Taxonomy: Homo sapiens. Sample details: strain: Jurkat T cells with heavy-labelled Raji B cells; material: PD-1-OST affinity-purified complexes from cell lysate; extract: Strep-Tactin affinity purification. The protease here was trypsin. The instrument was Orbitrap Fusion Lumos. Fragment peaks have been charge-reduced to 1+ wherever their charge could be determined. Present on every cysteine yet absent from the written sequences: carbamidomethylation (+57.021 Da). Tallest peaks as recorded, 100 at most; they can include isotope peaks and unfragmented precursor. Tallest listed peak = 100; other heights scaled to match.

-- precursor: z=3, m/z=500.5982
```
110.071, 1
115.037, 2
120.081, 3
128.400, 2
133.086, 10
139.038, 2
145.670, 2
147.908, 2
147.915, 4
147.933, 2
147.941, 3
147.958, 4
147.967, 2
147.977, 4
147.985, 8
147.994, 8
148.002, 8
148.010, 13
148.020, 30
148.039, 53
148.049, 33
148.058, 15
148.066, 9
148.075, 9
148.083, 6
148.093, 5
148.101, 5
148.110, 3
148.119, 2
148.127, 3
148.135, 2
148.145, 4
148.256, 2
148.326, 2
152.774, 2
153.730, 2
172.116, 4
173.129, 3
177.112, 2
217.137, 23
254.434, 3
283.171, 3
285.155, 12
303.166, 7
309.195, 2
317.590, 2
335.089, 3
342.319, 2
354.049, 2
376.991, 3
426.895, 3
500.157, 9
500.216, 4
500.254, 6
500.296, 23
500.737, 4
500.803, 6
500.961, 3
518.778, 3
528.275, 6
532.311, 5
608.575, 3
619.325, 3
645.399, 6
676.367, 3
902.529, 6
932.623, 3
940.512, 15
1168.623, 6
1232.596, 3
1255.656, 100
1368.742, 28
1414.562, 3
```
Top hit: MLSLDFLDDVR(+10)R(+10) (90%)
PTMs: a heavy SILAC label on R11 and a heavy SILAC label on R12
Explained intensity: 32%
Bonds covered: 6 of 11
Source protein: Signal peptidase complex catalytic subunit SEC11A (SEC11A, P67812)
Species: Homo sapiens
Matched peaks: 283.171 = y4++ | 940.512 = y7 | 528.275 = y8++ | 1168.623 = y9 | 1255.656 = y10 | 1368.742 = y11 | 619.325 = y10-H2O++ | 676.367 = y11-NH3++ | 217.137 = a2 | 120.081 = immonium F